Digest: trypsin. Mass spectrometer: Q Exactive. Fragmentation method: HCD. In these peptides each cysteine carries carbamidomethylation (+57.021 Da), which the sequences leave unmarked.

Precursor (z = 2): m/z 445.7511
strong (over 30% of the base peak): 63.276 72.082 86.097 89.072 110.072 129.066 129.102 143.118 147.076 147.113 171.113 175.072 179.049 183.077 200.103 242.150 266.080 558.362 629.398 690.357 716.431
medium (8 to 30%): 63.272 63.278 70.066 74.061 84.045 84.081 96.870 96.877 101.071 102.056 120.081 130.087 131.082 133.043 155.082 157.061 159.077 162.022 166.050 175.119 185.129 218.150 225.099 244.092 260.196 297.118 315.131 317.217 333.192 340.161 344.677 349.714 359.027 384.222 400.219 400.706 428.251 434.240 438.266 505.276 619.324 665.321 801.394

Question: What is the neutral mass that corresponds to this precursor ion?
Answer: 889.488 Da, where the mass equals 2 times (m/z − 1.00728).

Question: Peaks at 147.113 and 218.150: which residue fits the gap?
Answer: That is a gap of 71.037, so it matches alanine (A) (residue mass 71.037).

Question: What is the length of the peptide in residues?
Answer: Number of residues: 9.

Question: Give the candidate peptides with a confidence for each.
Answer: SSSAIQVAK
Estimated confidence: confident

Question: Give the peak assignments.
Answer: 72.082 V immonium, 84.045 Q-NH3 immonium, 84.081 K-NH3 immonium, 86.097 L/I immonium, 101.071 Q immonium, 129.102 y_1-H2O, 130.087 y_1-NH3, 147.076 a_2, 147.113 y_1, 157.061 b_2-H2O, 175.072 b_2, 218.150 y_2, 244.092 b_3-H2O, 315.131 b_4-H2O, 317.217 y_3, 349.714 y_7-H2O^2, 400.219 internal SAIQ, 428.251 y_4-NH3, 558.362 y_5, 629.398 y_6, 716.431 y_7